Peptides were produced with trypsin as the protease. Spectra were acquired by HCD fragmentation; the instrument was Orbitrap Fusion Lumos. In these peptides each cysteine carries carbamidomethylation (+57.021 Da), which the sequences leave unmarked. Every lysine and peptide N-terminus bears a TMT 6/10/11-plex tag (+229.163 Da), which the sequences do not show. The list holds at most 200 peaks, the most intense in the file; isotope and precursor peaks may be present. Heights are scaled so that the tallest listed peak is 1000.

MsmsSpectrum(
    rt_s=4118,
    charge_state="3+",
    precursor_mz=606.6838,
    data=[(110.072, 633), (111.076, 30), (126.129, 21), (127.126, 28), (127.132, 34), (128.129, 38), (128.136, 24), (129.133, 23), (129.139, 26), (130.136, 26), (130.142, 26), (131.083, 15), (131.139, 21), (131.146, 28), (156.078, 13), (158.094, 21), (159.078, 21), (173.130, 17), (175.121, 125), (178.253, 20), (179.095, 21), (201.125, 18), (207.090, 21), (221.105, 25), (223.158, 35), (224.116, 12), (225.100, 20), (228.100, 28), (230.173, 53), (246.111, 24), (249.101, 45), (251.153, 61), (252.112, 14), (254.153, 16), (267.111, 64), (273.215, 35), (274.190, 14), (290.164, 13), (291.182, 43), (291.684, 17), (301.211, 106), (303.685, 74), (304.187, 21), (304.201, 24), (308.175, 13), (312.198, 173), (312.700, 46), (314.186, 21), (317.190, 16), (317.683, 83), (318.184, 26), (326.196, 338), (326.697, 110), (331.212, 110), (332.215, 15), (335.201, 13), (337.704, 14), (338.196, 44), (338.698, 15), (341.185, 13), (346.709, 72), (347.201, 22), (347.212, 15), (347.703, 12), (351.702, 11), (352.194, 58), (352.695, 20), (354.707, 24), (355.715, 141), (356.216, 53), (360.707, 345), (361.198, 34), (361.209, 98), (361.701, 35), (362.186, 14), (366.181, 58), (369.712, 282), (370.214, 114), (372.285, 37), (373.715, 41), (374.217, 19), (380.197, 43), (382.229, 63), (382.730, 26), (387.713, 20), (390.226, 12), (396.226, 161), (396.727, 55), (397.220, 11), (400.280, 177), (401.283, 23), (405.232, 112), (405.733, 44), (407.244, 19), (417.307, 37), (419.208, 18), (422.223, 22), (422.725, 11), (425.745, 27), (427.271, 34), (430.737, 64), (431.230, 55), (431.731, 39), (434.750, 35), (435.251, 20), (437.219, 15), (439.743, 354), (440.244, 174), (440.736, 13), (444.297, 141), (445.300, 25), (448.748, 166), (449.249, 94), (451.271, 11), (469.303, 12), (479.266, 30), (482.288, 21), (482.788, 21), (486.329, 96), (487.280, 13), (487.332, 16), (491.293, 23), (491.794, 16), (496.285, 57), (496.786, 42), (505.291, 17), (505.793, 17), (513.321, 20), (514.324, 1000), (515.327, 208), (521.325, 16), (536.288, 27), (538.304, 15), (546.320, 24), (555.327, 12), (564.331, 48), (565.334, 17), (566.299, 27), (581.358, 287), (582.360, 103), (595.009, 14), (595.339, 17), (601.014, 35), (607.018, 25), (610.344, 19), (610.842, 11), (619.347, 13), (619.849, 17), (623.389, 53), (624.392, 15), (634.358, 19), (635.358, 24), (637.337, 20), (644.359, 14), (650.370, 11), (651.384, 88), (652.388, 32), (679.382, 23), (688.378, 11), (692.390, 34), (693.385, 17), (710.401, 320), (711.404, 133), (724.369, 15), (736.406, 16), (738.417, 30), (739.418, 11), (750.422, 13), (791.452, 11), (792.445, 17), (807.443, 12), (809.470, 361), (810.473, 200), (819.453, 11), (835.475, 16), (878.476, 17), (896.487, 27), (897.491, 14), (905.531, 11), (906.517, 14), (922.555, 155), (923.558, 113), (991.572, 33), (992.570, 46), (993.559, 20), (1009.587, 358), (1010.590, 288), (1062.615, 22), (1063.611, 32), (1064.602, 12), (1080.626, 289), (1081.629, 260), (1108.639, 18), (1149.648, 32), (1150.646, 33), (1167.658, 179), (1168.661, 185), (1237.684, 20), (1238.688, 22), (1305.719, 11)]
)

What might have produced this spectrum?
1. AVNHSASLVEHLGVR [very strong, 99%]

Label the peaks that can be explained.
514.324 b3, 110.072 imm H, 809.470 y7, 1009.587 y9, 439.743 b7-H2O^2, 360.707 b5-H2O^2, 326.196 b4^2, 710.401 y6, 1080.626 y10, 1010.590 y9 isotope, 581.358 y5, 369.712 b5^2, 1081.629 y10 isotope, 515.327 b3 isotope, 810.473 y7 isotope, 1168.661 y11 isotope, 1167.658 y11, 400.280 b2, 440.244 b7-H2O^2 isotope, 448.748 b7^2, 396.226 b6-H2O^2, 922.555 y8, 444.297 y4, 711.404 y6 isotope, 175.121 y1, 370.214 b5^2 isotope, 923.558 y8 isotope, 405.232 b6^2, 331.212 y3, 326.697 b4^2 isotope, 301.211 b1, 582.360 y5 isotope, 361.209 b5-H2O^2 isotope, 486.329 a3, 449.249 b7^2 isotope, 651.384 b4, 317.683 b4-NH3^2, 267.111 int(EH), 251.153 int(HL), 366.181 int(VEH), 496.285 b8-H2O^2, 396.727 b6-H2O^2 isotope, 230.173 tag ion, 623.389 a4, 564.331 y5-NH3, 992.570 y9-NH3, 249.101 int(EH-H2O), 405.733 b6^2 isotope, 291.182 y5^2, 380.197 int(EHL), 496.786 b8-H2O^2 isotope, 128.129 reporter ion, 372.285 a2, 223.158 int(HL-CO), 273.215 a1, 601.014 prec-NH3^3, 427.271 y4-NH3, 692.390 y6-H2O, 127.132 reporter ion, 361.198 b5-NH3^2, 991.572 y9-H2O, 1150.646 y11-H2O isotope, 652.388 b4 isotope, 1149.648 y11-H2O, 738.417 b5, 479.266 int(LVEH), 111.076 imm H isotope, 127.126 reporter ion, 131.146 reporter ion, 228.100 int(SAS-H2O), 896.487 b7, 129.139 reporter ion, 318.184 b4-NH3^2 isotope, 130.136 reporter ion, 130.142 reporter ion, 445.300 y4 isotope, 128.136 reporter ion, 246.111 int(SAS), 129.133 reporter ion, 401.283 b2 isotope, 1238.688 b10 isotope, 1062.615 y10-H2O, 158.094 y1-NH3, 159.078 int(SA), 126.129 reporter ion, 314.186 y3-NH3, 131.139 reporter ion, 207.090 int(HS-H2O), 1237.684 b10, 225.100 int(HS), 610.344 b10-H2O^2, 407.244 int(HLGV), 634.358 b4-NH3, 201.125 int(SL), 1108.639 b9, 505.291 b8^2, 173.130 int(SL-CO), 792.445 y7-NH3, 291.684 y5^2 isotope, 878.476 b7-H2O, 505.793 b8^2 isotope, 565.334 y5-NH3 isotope, 619.849 b10^2 isotope, 487.332 a3 isotope, 317.190 b4-H2O^2, 131.083 int(SA-CO), 437.219 int(EHLG), 624.392 a4 isotope, 332.215 y3 isotope, 252.112 int(NH), 362.186 int(EHL-H2O), 897.491 b7 isotope, 274.190 y2, 619.347 b10^2, 750.422 y14-H2O^2, 308.175 int(HLG), 224.116 int(NH-CO), 739.418 b5 isotope, 610.842 b10-H2O^2 isotope, 905.531 y8-NH3

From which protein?
Methyl-accepting chemotaxis sensory transducer with Cache sensor (Dhaf_0079, B8FY43), residues 386 to 400.